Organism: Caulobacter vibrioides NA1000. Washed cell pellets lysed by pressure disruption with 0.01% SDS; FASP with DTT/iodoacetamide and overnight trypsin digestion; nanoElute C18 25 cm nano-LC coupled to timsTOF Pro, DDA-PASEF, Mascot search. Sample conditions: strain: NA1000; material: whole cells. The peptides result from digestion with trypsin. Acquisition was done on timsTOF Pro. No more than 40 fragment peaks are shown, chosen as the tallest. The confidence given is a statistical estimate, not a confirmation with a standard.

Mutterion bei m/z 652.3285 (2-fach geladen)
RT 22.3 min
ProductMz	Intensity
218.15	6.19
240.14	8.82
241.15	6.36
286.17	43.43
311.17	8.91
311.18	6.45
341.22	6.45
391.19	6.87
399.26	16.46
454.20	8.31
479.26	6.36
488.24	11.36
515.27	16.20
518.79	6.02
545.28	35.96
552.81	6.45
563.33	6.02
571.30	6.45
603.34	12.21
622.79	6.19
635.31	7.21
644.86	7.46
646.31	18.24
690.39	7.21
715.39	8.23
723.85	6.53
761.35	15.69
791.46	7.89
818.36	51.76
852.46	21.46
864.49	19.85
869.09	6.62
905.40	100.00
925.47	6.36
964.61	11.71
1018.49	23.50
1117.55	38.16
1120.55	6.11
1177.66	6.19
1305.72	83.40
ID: SVVISGDTGPSER, firm
Modified residues: none
Calculated monoisotopic mass: 1302.6416 Da
Error: +0.7 ppm
Matched intensity: 53%
Bonds covered: 9 of 12
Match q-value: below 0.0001
Protein's organism: Caulobacter vibrioides
Measured neutral mass: 1302.642 Da
Order taken from the database: S1-V2, S11-R13
Matched peaks:
  905.40 y9
  818.36 y8
  286.17 b3
  1117.55 y11
  545.28 y5
  1018.49 y10
  646.31 y6
  399.26 b4
  761.35 y7
  488.24 y4
  391.19 y3